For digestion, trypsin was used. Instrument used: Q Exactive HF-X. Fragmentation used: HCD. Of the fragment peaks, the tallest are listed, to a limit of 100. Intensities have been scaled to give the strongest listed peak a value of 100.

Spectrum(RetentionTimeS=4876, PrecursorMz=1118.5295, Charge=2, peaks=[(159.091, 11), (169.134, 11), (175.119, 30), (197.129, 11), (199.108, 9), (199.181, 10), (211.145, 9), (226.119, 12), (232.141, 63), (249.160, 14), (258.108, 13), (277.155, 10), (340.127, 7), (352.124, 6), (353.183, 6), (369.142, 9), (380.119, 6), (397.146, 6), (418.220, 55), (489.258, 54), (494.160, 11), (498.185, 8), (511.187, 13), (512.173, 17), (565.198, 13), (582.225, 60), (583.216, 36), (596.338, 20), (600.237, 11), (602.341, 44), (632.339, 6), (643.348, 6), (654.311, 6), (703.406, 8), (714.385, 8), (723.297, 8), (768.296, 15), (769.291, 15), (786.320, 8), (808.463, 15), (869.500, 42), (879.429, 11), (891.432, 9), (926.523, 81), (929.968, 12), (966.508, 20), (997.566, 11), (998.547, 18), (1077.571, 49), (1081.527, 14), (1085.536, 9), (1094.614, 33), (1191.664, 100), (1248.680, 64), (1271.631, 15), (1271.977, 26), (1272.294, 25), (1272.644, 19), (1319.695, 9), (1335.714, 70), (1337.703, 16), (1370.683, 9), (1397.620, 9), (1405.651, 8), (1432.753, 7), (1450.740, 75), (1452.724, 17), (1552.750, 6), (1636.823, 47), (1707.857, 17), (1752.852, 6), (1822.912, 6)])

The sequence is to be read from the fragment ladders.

The neutral mass is 2235.044 Da for the 2+ precursor at m/z 1118.5295.

y series, C-terminal end first, starting from the mass of water plus a proton (19.018):
y1 175.119: +156.101 = R
y2 232.141: +57.022 = G
y3 418.220: +186.079 = W
y4 489.258: +71.038 = A
y5 602.341: +113.083 = L/I
y? 869.500: +267.159 = an unresolved gap
y? 926.523: +57.023 = G
y? 997.566: +71.043 = A
y? 1094.614: +97.048 = P
y? 1191.664: +97.050 = P
y? 1248.680: +57.016 = G
y? 1335.714: +87.034 = S
y? 1450.740: +115.026 = D
y? 1636.823: +186.083 = W
y? 1707.857: +71.034 = A
Gap between the last y ion and the whole peptide (MH+): 528.19 = an unresolved gap

b series, read from the N-terminus, starting from a proton (1.007):
b? 600.237: +599.230 = an unresolved gap
b? 786.320: +186.083 = W

Putting the steps together: {528.19}AWDSGPPAG{267.159}LAWGR. This is not a full sequence. Read L as L or I.

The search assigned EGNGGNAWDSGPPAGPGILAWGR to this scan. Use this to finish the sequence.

528.19: EGNGGN, 528.193 by calculation
267.159: PGI, 267.158 by calculation
The peptide's calculated mass is 2235.046 Da.

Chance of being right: 99%
Identified fragments: imm(W) 159.091, y1 175.119, int(PAG) 226.119, y2 232.141, b4-H2O 340.127, b5-H2O 397.146, y3 418.220, y4 489.258, b6-H2O 511.187, b6-NH3 512.173, b7-H2O 582.225, b7-NH3 583.216, y12^2 596.338, b7 600.237, y5 602.341, b8-NH3 769.291, b8 786.320, y8 869.500, y9 926.523, y10 997.566, y11 1094.614, y12 1191.664, y13 1248.680, y14 1335.714, y15 1450.740, y16 1636.823, y17 1707.857